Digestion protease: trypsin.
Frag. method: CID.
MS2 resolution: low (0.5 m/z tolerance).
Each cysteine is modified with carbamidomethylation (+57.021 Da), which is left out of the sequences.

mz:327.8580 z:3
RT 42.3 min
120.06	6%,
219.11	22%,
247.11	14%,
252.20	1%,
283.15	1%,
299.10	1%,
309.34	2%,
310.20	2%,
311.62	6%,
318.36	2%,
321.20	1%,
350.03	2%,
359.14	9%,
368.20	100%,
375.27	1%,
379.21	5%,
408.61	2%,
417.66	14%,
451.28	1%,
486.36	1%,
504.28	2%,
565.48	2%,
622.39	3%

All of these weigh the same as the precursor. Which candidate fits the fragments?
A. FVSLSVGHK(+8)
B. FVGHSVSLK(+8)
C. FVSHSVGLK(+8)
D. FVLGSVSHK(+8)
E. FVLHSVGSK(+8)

D. Matching b and y ions: 3 for A, 3 for B, 3 for C, 9 for D and 6 for E.

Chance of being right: 0.99
Annotated peaks: 368.20 y7++, 219.11 a2, 417.66 y8++, 247.11 b2, 359.14 y7-H2O++, 311.62 y6++, 379.21 y3, 622.39 y6, 504.28 b5